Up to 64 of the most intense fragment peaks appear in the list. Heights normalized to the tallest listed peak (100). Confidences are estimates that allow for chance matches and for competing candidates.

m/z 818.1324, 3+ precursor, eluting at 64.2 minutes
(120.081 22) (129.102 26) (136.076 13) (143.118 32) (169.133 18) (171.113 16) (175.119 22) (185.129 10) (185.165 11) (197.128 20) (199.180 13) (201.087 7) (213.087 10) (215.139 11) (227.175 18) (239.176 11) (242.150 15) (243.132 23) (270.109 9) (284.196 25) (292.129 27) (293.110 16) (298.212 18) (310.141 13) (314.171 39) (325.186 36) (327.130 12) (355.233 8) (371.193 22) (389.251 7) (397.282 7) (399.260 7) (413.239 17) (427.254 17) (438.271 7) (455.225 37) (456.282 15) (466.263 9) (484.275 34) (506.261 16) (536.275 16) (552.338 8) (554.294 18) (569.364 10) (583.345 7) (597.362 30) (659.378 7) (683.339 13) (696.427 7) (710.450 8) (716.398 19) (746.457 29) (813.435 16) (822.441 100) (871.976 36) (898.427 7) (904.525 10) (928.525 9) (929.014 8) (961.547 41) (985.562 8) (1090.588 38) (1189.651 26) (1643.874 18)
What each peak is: y1 +R (175.119), y3 +TL (389.251), y6 +PLF (746.457), y8 +GT (904.525), y9 +G (961.547), y10 +E (1090.588), y11 +V (1189.651), y12^2 +K (659.378), y14^2 +GG (716.398), y16 +PD (1643.874), y16^2 (822.441), y17^2 +V (871.976), y18^2 +L (928.525), b2 +GI (171.113), b3 +I (284.196), b4 +E (413.239), b5 +A (484.275), b6 +L (597.362), b7 +L (710.450), y16-18^2 (813.435), b5-18 (466.263), a2 (143.118), a5 (456.282), a6 (569.364), int. VP-28 (169.133), int. AL (185.129), int. VP (197.128), int. II-28 (199.180), int. EA (201.087), int. PD (213.087), int. TL (215.139), int. II (227.175), int. IE (243.132), int. PDG (270.109), int. ALL (298.212), int. IEA (314.171), int. PDGG (327.130), int. ALLV (397.282), int. IIEA (427.254), int. PDGGK (455.225), int. PDGGKV (554.294), immonium F (120.081)
First choice: GIIEALLVPDGGKVEGGTPLFTLR (confident)
Modified residues: none
Formula: C112H186N28O33
Monoisotopic mass: 2451.3737 Da
Error: +0.7 ppm
Backbone bonds with an ion: 16 of 23
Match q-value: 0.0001
Protein match: Dihydrolipoyllysine-residue succinyltransferase component of 2-oxoglutarate dehydrogenase complex, mitochondrial (Dlst, Q9D2G2)
Protein positions: 122-145
Measured neutral mass: 2451.375 Da
Specificity: one end was not made by the enzyme
Order taken from the database: G1-I2, P9-D10, G17-T18, P19-F21, T22-L23

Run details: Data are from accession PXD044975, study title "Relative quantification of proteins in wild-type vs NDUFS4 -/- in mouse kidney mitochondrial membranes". This sample is of Mus musculus origin. The protease used was trypsin. The mass spectrometer used was Q Exactive HF, with HCD as the fragmentation method.